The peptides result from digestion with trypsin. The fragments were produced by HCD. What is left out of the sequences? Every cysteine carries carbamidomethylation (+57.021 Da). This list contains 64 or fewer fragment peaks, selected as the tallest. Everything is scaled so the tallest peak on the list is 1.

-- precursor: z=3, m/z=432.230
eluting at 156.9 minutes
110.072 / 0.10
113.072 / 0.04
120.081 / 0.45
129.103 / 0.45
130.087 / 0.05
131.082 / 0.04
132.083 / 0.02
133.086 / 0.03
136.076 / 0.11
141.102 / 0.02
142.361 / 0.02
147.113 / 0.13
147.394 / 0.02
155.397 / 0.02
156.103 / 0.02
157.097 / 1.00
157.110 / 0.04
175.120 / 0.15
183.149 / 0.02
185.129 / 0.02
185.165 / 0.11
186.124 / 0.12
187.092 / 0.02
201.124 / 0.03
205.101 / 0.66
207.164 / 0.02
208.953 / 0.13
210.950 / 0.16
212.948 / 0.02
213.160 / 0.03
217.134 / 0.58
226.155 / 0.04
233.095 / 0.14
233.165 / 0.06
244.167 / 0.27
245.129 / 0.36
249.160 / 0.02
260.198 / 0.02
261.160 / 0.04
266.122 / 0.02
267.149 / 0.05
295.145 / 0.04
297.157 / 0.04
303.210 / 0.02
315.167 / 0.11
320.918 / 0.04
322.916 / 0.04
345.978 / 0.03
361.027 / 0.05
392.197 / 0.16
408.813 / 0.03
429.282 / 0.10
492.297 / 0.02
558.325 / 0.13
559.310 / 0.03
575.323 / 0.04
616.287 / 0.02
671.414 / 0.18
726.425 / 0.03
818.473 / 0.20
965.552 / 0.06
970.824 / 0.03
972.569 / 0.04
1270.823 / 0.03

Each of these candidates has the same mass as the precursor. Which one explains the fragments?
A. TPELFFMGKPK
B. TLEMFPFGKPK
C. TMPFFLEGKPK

Answer: C, TMPFFLEGKPK. How many b and y ions does each candidate match? 3 for A, 3 for B and 8 for C.

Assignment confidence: 0.90
What each peak is:
mz,ion
120.08,Imm-F
129.10,y1-H2O
130.09,y1-NH3
147.11,y1
205.10,a2
226.16,y2-H2O
233.10,b2
244.17,y2
297.16,internal EGK-H2O
315.17,internal EGK
392.20,internal PFF
429.28,y4
558.33,y5
671.41,y6
818.47,y7
965.55,y8